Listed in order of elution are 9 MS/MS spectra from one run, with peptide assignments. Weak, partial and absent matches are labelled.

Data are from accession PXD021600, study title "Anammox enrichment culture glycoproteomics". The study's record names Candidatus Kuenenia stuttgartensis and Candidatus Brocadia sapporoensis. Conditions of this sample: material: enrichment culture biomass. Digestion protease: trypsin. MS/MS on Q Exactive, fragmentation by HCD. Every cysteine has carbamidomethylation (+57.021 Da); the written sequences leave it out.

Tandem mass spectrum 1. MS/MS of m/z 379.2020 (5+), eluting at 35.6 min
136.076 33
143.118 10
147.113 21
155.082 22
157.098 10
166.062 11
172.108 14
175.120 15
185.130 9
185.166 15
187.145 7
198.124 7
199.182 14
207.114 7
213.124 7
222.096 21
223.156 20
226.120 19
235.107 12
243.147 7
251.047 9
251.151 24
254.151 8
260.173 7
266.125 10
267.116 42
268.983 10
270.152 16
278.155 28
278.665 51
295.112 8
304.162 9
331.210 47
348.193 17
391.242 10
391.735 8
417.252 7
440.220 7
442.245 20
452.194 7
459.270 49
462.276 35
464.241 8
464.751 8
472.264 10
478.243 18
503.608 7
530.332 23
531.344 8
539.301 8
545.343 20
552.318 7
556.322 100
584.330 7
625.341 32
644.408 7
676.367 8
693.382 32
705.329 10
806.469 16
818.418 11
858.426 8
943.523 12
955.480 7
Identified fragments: 260.173 y2, 331.210 y3, 459.270 y4, 556.322 y5, 278.665 y5++, 693.382 y6, 806.469 y7, 943.523 y8, 472.264 y8++, 172.108 y1-NH3, 243.147 y2-NH3, 442.245 y4-NH3, 539.301 y5-NH3, 270.152 y5-NH3++, 584.330 y10-NH3++, 254.151 internal-PGV, 452.194 internal-GEHQ
Matches:
1. MPGVGEHQIHIHPQAAR[Methyl]: speculative, 35%
Neutral mass: 1890.974 Da

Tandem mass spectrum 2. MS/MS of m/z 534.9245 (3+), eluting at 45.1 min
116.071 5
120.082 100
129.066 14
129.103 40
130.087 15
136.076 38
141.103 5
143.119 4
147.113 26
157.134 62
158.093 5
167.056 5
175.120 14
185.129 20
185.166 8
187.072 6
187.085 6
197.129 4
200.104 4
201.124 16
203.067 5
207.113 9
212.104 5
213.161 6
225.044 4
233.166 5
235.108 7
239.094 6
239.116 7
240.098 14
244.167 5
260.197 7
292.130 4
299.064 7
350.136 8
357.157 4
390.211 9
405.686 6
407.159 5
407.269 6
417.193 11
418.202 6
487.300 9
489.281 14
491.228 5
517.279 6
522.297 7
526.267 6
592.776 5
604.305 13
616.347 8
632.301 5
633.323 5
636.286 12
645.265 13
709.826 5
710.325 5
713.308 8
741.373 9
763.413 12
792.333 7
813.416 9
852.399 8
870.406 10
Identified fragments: 175.120 y1, 390.211 y4, 489.281 y5, 604.305 y6, 741.373 y7, 870.406 y8, 592.776 y11++, 636.286 y12++, 709.826 y13++, 185.129 b2, 158.093 y1-NH3, 852.399 y8-H2O, 491.228 b9-H2O++, 157.134 a2, 350.136 internal-FSD, 120.082 imm(F), 710.325 y13++ 13C
Matches:
1. ALFSDAQT[Formyl]HDVGTGR: good, 85%
Calculated monoisotopic mass: 1601.7434 Da | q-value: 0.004 | Neutral mass: 1601.752 Da | Order not fixed by the main ion series: A1-L2, D5-Q7, G12-G14

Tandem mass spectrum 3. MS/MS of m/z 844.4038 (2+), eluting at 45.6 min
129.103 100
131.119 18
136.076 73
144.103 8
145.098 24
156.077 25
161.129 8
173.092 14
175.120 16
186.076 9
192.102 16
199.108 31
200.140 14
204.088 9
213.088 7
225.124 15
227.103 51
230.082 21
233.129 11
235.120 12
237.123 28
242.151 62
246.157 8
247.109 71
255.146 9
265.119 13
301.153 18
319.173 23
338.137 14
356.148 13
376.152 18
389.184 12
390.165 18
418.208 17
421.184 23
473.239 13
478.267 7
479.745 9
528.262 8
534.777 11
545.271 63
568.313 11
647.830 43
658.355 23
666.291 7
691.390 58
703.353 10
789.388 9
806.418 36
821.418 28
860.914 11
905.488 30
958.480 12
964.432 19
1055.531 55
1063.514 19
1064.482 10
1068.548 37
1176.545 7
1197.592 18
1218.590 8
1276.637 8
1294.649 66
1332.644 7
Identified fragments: none
Matches: unassigned
Neutral mass: 1686.793 Da

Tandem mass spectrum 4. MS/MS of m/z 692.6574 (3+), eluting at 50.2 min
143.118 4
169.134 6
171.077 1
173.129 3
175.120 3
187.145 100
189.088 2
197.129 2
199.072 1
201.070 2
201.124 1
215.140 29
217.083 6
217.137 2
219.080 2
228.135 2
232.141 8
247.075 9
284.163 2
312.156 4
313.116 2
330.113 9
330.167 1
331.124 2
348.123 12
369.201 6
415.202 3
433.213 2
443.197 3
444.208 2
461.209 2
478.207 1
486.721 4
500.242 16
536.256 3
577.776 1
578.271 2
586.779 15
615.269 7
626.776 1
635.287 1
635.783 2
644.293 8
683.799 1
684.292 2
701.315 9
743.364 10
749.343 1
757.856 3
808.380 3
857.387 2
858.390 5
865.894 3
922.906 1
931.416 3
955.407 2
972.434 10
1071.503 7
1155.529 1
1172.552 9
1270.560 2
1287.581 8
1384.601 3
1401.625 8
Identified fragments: 175.120 y1, 232.141 y2, 369.201 y3, 500.242 y4, 615.269 y5, 743.364 y6, 858.390 y7, 972.434 y8, 486.721 y8++, 1071.503 y9, 536.256 y9++, 1172.552 y10, 586.779 y10++, 1287.581 y11, 644.293 y11++, 1401.625 y12, 701.315 y12++, 757.856 y13++, 808.380 y14++, 865.894 y15++, 931.416 y16++, 215.140 b2, 461.209 b4, 922.906 b16++, 955.407 y8-NH3, 478.207 y8-NH3++, 1155.529 y10-NH3, 577.776 y10-H2O++, 578.271 y10-NH3++, 1270.560 y11-NH3, 635.287 y11-H2O++, 635.783 y11-NH3++, 1384.601 y12-NH3, 749.343 y13-NH3++, 857.387 y15-NH3++, 197.129 b2-H2O, 443.197 b4-H2O, 187.145 a2, 433.213 a4, 173.129 internal-TV-CO, 189.088 internal-DT-CO, 199.072 internal-DT-H2O, 201.124 internal-TV, 217.083 internal-DT, 219.080 internal-MD-CO, 228.135 internal-IN, 247.075 internal-MD, 312.156 internal-DTI-H2O, 313.116 internal-NN[Deamidated]T-H2O, 330.113 internal-MDT-H2O, 330.167 internal-DTI, 331.124 internal-NN[Deamidated]T, 348.123 internal-MDT, 444.208 internal-DTIN
Matches:
1. TLMDTINN[Deamidated]TVNDKDMHGR: firm, 99%
Calculated monoisotopic mass: 2074.9412 Da | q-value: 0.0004 | Neutral mass: 2074.950 Da | Order not fixed by the main ion series: T1-L2

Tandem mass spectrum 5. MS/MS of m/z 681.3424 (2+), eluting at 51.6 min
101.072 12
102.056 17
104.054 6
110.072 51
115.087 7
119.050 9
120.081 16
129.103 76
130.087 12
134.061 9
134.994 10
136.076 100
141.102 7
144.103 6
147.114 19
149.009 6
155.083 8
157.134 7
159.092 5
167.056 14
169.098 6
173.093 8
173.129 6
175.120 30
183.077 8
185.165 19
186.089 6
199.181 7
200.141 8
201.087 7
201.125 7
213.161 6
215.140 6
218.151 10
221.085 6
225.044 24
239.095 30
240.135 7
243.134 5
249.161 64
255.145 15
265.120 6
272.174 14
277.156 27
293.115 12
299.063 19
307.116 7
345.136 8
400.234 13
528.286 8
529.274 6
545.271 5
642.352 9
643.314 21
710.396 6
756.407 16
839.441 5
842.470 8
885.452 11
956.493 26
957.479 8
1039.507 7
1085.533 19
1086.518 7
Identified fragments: 175.120 y1, 272.174 y2, 528.286 y5, 643.314 y6, 756.407 y7, 885.452 y8, 956.493 y9, 1085.533 y10, 277.156 b2, 255.145 y2-NH3, 249.161 a2, 102.056 imm(E), 136.076 imm(Y)
Matches:
1. LYEAELS[Formyl]ANAPR: good, 90%
Calculated monoisotopic mass: 1360.6623 Da | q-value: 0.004 | From protein: Hydrazine synthase subunit alpha (kuste2861, Q1Q0T2) | Neutral mass: 1360.670 Da | Order not fixed by the main ion series: L1-Y2, A8-A10

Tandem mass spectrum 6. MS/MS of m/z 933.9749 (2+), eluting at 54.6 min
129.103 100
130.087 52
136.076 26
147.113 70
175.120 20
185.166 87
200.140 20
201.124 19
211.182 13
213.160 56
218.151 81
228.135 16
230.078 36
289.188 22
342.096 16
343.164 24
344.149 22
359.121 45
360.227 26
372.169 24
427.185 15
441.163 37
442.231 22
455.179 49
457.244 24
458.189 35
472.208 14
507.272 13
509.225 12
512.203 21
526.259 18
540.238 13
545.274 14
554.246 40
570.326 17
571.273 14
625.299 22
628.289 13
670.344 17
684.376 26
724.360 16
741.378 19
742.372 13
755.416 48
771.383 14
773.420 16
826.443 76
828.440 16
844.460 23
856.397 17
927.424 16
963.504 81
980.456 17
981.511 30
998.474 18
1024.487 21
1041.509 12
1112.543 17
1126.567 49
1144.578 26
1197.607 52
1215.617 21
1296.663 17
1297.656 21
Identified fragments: 147.113 y1, 218.151 y2, 289.188 y3, 360.227 y4, 457.244 y5, 570.326 y6, 684.376 y7, 755.416 y8, 826.443 y9, 963.504 y10, 1126.567 y11, 1197.607 y12, 1296.663 y13, 213.160 b2, 442.231 b4, 571.273 b5, 670.344 b6, 741.378 b7, 1041.509 b9, 1112.543 b10, 129.103 y1-H2O, 130.087 y1-NH3, 200.140 y2-H2O, 201.124 y2-NH3, 554.246 b5-NH3, 724.360 b7-NH3, 1024.487 b9-NH3, 185.166 a2, 228.135 internal-LN, 230.078 internal-ND, 343.164 internal-LND, 344.149 internal-DEV, 359.121 internal-NDE, 372.169 internal-AYH, 458.189 internal-NDEV, 472.208 internal-LNDE, 136.076 imm(Y), 1297.656 y13 13C
Matches:
1. VLNDEVAYHAANID[Dehydrated]AAAK: good, 90%
Calculated monoisotopic mass: 1865.9272 Da | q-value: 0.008 | From protein: Small soluble cyt c (naxL, Q1Q7P4) | Neutral mass: 1865.935 Da | Order not fixed by the main ion series: V1-L2, N3-D4

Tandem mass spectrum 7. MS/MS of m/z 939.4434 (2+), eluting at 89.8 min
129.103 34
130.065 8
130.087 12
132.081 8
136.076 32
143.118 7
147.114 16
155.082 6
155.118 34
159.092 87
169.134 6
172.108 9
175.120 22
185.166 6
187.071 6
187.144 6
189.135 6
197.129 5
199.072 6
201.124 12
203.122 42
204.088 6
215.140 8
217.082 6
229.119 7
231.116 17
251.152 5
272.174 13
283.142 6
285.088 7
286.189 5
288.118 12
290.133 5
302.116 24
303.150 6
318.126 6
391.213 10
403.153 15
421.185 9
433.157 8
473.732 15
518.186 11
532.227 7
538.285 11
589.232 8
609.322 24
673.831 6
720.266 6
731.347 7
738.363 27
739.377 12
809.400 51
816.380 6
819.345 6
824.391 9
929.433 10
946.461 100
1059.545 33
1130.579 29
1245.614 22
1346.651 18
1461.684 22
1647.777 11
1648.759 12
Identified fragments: 189.135 y1, 391.213 y3, 538.285 y4, 609.322 y5, 738.363 y6, 809.400 y7, 946.461 y8, 473.732 y8++, 1059.545 y9, 1130.579 y10, 1245.614 y11, 1346.651 y12, 673.831 y12++, 1461.684 y13, 731.347 y13++, 1647.777 y14, 824.391 y14++, 231.116 b2, 532.227 b4, 819.345 b7, 172.108 y1-NH3, 303.150 y2-NH3, 929.433 y8-NH3, 203.122 a2, 187.071 internal-DA, 199.072 internal-DT-H2O, 217.082 internal-DT, 251.152 internal-IH, 288.118 internal-TDA, 290.133 internal-MW-CO, 302.116 internal-WD, 318.126 internal-MW, 433.157 internal-MWD, 159.092 imm(W)
Matches:
1. VMWDTDAIHAEAFAMR[Methyl]: good, 90%
Calculated monoisotopic mass: 1876.8600 Da | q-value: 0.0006 | Neutral mass: 1876.872 Da | Order not fixed by the main ion series: V1-M2, A14-M15

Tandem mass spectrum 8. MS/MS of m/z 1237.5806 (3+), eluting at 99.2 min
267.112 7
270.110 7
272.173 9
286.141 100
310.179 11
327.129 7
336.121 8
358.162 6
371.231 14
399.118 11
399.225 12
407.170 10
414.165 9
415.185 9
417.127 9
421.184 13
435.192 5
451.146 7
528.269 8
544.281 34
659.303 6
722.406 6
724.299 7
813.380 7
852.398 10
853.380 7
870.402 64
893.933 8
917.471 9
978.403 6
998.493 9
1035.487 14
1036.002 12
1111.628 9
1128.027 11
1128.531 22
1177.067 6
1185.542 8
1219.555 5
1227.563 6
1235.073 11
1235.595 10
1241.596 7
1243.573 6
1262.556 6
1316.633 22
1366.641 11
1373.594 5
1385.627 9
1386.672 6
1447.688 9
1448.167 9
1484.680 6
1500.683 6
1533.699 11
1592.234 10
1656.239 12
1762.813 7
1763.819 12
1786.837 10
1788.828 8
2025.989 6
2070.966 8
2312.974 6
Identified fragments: 310.179 y2, 544.281 y4, 659.303 y5, 870.402 y7, 998.493 y8, 1241.596 y10, 1533.699 y12, 1786.837 y14, 893.933 y14++, 1035.487 y17++, 1128.027 y19++, 1185.542 y20++, 1235.073 y21++, 1316.633 y22++, 1447.688 y24++, 286.141 b3, 399.225 b4, 528.269 b5, 978.403 b9, 852.398 y7-H2O, 853.380 y7-NH3, 1788.828 y31-NH3++, 371.231 a4, 327.129 internal-PND, 336.121 internal-GDY, 358.162 internal-IED, 414.165 internal-PNDS, 415.185 internal-GIED, 417.127 internal-EDGD, 451.146 internal-DGDY, 724.299 internal-PNDSFY, 1128.531 y19++ 13C
Matches:
1. DLGIEDGDYVYVDANPADRPYEGWKPNDSFYK as its M+2 isotope: fair, 80%
2. DLGIEDGDYVYVDAN[Deamidated]PADRPYEGWKPNDSFYK as its M+1 isotope: speculative, 10%
Either deamidation, or the instrument picked a heavier isotope.
From protein: Nitrite oxidoreductase subunit A (narG, Q1PZD8) | Neutral mass: 3709.720 Da (M+2 peak)

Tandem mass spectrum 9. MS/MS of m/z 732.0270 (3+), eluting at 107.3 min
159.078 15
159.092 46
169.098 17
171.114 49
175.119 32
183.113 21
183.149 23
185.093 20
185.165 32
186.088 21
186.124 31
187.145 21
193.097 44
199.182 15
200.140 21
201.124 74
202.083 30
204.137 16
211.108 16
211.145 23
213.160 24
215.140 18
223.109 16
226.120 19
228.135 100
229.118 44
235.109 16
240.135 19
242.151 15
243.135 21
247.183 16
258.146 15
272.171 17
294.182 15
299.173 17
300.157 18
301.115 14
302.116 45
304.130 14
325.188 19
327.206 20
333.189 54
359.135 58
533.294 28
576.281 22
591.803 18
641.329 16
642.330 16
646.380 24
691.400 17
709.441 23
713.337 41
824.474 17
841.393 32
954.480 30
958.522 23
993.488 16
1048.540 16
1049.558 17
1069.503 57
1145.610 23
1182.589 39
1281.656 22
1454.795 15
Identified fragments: 333.189 y3, 576.281 y5, 713.337 y6, 841.393 y7, 954.480 y8, 1069.503 y9, 1182.589 y10, 591.803 y10++, 1281.656 y11, 641.329 y11++, 171.114 b2, 228.135 b3, 200.140 a3, 301.115 internal-QDG
Matches:
1. VAGYSNSSFVIDLQHQDGSR[Methyl]: tentative, 45%
2. VAGYSNSSFVIDLQHQD[Methyl]GSR: speculative, 20%
The fragments leave the site open.
Neutral mass: 2193.059 Da